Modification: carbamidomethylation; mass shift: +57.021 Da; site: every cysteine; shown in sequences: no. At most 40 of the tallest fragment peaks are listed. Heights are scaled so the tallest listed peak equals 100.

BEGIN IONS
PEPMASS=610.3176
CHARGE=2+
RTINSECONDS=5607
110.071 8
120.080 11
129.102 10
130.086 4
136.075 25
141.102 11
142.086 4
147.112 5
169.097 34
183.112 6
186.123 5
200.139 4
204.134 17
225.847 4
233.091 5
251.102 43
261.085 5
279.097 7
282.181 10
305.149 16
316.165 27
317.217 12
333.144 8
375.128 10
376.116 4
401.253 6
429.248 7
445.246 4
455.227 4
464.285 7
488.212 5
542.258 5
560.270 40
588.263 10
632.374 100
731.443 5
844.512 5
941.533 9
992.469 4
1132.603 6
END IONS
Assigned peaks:
147.112: y1 +K
204.134: y2 +G
317.217: y3 +L
464.285: y4 +F
632.374: y6 +PA
731.443: y7 +V
941.533: y9 +N[Ammonia-loss]L
279.097: b2 +DY
376.116: b3 +N[Ammonia-loss]
588.263: b5 +LV
129.102: y1-H2O
130.086: y1-NH3
186.123: y2-H2O
261.085: b2-H2O
251.102: a2
560.270: a5
141.102: internal-PA-CO
169.097: internal-PA
316.165: internal-PAF
429.248: internal-PAFL
120.080: imm. F
136.075: imm. Y
Ranking:
#1 DYN[Ammonia-loss]LVPAFLGK (moderate)
Neutral mass: 1218.621 Da

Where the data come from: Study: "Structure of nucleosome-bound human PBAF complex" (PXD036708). Taxonomy: Homo sapiens. Sample conditions: strain: Expi293F; material: purified recombinant PBAF complex bound to acetylated nucleosome; treatment: DSS cross-linking with ADP-BeF3. The peptides come from proteins digested with trypsin. MS instrument: Q Exactive | fragmentation: HCD.